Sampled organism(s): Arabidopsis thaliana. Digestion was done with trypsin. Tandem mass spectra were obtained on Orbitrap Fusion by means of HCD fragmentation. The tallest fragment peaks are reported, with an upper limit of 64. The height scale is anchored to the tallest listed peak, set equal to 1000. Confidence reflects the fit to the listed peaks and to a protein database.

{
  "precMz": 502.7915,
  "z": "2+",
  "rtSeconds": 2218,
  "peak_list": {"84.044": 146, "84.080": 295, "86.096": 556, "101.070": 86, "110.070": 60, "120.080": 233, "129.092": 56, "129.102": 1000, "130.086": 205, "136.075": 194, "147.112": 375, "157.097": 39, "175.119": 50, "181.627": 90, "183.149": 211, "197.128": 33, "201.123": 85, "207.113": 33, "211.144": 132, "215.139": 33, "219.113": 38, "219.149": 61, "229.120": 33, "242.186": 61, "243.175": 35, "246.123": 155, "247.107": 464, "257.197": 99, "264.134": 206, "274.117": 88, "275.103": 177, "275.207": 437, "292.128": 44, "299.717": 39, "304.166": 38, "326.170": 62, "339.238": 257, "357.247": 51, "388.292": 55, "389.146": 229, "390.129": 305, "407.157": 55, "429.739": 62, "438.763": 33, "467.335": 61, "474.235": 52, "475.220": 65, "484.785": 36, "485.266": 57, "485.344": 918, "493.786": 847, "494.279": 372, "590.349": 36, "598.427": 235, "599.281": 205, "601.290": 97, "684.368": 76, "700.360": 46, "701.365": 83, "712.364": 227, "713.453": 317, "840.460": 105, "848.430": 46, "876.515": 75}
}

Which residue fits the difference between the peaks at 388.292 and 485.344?
Subtraction gives 97.052, which matches the residue mass of proline (P) (97.053).

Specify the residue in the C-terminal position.
Lysine, symbol K.

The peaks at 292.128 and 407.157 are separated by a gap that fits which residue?
The spacing of 115.029 matches aspartate (D), whose residue mass is 115.027.

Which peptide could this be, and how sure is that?
QYDLPIKK
Assignment confidence: very high, 99%

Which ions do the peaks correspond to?
147.112 y1
275.207 y2
388.292 y3
485.344 y4
243.175 y4²⁺
598.427 y5
299.717 y5²⁺
713.453 y6
876.515 y7
438.763 y7²⁺
292.128 b2
407.157 b3
429.739 b7²⁺
129.102 y1-H2O
130.086 y1-NH3
257.197 y2-H2O
467.335 y4-H2O
274.117 b2-H2O
275.103 b2-NH3
389.146 b3-H2O
390.129 b3-NH3
599.281 b5-H2O
712.364 b6-H2O
840.460 b7-H2O
101.070 a1
264.134 a2
493.786 prec-H2O²⁺
494.279 prec-NH3²⁺
183.149 internal-LP-CO
201.123 internal-DL-CO
211.144 internal-LP
229.120 internal-DL
242.186 internal-IK
326.170 internal-DLP
339.238 internal-PIK
84.044 immonium Q-NH3
84.080 immonium K-NH3
86.096 immonium L/I
136.075 immonium Y